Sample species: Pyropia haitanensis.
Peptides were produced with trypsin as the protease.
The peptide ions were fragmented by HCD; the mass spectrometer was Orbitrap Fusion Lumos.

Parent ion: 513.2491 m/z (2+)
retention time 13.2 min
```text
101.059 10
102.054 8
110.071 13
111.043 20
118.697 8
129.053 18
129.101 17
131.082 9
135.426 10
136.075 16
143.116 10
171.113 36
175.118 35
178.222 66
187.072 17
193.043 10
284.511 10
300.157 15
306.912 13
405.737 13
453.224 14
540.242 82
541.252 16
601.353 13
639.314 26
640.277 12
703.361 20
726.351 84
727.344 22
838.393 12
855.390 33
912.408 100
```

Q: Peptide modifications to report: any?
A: No, there is none to report.

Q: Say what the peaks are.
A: 175.118 = y1 +R, 540.242 = y4 +SYD, 639.314 = y5 +V, 726.351 = y6 +S, 855.390 = y7 +E, 912.408 = y8 +G, 171.113 = b2 +LG, 300.157 = b3 +E, 143.116 = a2, 187.072 = int GE, 102.054 = immonium E, 136.075 = immonium Y

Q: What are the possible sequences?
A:
1) LGESVSYDR	very strong

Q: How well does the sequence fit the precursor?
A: With a calculated m/z of 513.2485, the error comes to +1.1 ppm.